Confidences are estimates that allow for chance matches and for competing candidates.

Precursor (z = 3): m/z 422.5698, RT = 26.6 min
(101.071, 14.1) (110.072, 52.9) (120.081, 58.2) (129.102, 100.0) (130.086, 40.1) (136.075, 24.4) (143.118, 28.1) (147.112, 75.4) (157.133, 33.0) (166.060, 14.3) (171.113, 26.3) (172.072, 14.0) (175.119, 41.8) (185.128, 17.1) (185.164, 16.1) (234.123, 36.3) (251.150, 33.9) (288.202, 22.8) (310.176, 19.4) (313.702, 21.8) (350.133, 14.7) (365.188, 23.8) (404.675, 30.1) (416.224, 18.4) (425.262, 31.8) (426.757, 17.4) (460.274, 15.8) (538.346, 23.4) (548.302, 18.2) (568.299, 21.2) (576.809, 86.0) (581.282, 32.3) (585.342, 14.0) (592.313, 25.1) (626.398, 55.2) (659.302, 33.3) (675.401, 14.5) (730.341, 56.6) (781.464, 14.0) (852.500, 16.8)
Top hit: LGNEADKLHLR, probability 99%
Mass error: -1.0 ppm
Bond coverage: 8 of 10
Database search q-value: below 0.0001
Order not fixed by the main ion series: N3-E4, D6-K7
Peak assignments:
(101.071, 14.1) [none] (110.072, 52.9) [imm(H)] (120.081, 58.2) [none] (129.102, 100.0) [none] (130.086, 40.1) [none] (136.075, 24.4) [none] (143.118, 28.1) [a2] (147.112, 75.4) [none] (157.133, 33.0) [none] (166.060, 14.3) [none] (171.113, 26.3) [b2] (172.072, 14.0) [none] (175.119, 41.8) [y1] (185.128, 17.1) [none] (185.164, 16.1) [none] (234.123, 36.3) [none] (251.150, 33.9) [none] (288.202, 22.8) [y2] (310.176, 19.4) [none] (313.702, 21.8) [none] (350.133, 14.7) [none] (365.188, 23.8) [none] (404.675, 30.1) [none] (416.224, 18.4) [none] (425.262, 31.8) [y3] (426.757, 17.4) [y7(2+)] (460.274, 15.8) [none] (538.346, 23.4) [y4] (548.302, 18.2) [y9(2+)] (568.299, 21.2) [y10-17(2+)] (576.809, 86.0) [y10(2+)] (581.282, 32.3) [none] (585.342, 14.0) [none] (592.313, 25.1) [none] (626.398, 55.2) [none] (659.302, 33.3) [none] (675.401, 14.5) [none] (730.341, 56.6) [none] (781.464, 14.0) [y6] (852.500, 16.8) [y7]

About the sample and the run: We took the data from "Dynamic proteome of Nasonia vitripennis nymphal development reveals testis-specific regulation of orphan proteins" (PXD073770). The sample was prepared from Nasonia vitripennis. Proteolytic enzyme: trypsin. MS used: Q Exactive HF.